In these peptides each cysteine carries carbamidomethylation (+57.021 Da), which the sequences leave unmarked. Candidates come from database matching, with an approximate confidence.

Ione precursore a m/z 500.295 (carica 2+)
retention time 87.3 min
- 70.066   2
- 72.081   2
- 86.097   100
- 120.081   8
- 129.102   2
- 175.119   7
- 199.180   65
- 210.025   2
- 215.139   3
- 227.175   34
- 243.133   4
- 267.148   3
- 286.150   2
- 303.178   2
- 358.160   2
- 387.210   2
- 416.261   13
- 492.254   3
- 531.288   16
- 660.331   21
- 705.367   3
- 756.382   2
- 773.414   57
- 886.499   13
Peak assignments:
  175.12 y1 +R
  303.18 y2 +Q
  416.26 y3 +L
  531.29 y4 +D
  660.33 y5 +E
  773.41 y6 +L
  387.21 y6++
  886.50 y7 +L
  227.18 b2 +IL
  286.15 y2-NH3
  756.38 y6-NH3
  199.18 a2
  215.14 internal LE-CO
  243.13 internal LE
  358.16 internal LED
  86.10 Imm-L/I
Proposed sequence: ILLEDLQR
Posterior probability: 0.99
PTMs: none; Intensity explained: 94%; From protein: Probable non-ribosomal peptide synthetase (PA2402, Q9I179); Observed mass: 998.575 Da; Order not shown by the fragments: none

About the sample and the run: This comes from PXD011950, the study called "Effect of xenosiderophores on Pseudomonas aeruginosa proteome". The biological source of the sample is Pseudomonas aeruginosa PAO1. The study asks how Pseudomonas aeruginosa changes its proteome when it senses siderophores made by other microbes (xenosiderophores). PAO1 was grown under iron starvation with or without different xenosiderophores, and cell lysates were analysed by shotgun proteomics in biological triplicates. Cells lysed by sonication; protein precipitated with ammonium acetate in methanol, reduced, alkylated and digested with trypsin; nanoLC-MS/MS on an EASY-nLC 1000 with a Q Exactive Plus, label-free shotgun proteomics. Recorded for this sample: strain: PAO1; material: cell lysate; medium: iron-starvation medium. The peptides come from proteins digested with trypsin.